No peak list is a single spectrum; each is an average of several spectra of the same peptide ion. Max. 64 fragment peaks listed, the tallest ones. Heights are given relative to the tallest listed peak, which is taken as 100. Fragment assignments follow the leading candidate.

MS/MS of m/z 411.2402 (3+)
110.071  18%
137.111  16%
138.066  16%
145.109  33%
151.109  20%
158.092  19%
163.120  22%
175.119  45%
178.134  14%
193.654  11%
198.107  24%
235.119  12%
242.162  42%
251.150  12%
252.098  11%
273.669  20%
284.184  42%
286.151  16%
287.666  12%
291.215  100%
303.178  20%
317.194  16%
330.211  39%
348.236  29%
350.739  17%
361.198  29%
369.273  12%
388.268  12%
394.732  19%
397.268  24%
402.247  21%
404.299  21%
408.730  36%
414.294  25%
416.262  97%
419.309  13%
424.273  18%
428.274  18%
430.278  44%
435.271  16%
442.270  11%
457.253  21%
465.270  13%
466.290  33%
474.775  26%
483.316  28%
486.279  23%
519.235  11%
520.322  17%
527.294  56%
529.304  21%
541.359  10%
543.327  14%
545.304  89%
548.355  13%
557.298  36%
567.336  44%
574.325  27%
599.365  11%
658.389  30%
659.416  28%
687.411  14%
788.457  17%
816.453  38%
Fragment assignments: 175.12 y1; 303.18 y2; 416.26 y3; 545.30 y4; 658.39 y5; 151.11 b1++; 414.29 b2; 574.33 b3; 287.67 b3++; 687.41 b4; 816.45 b5; 408.73 b5++; 465.27 b6++; 529.30 b7++; 158.09 y1-NH3; 286.15 y2-NH3; 527.29 y4-H2O; 457.25 y7-H2O++; 397.27 b2-NH3; 557.30 b3-NH3; 659.42 a4; 788.46 a5; 145.11 whole tag
Rank 1: (itraq4)-RIC(cam)LELQR
Confidence: near certain
Elemental formula: C49[13C]3H94N17[15N]O14S
Matched intensity: 44%
Order not fixed by the main ion series: none

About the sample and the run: In terms of species, the sample is from Plasmodium falciparum. Fragmentation | HCD.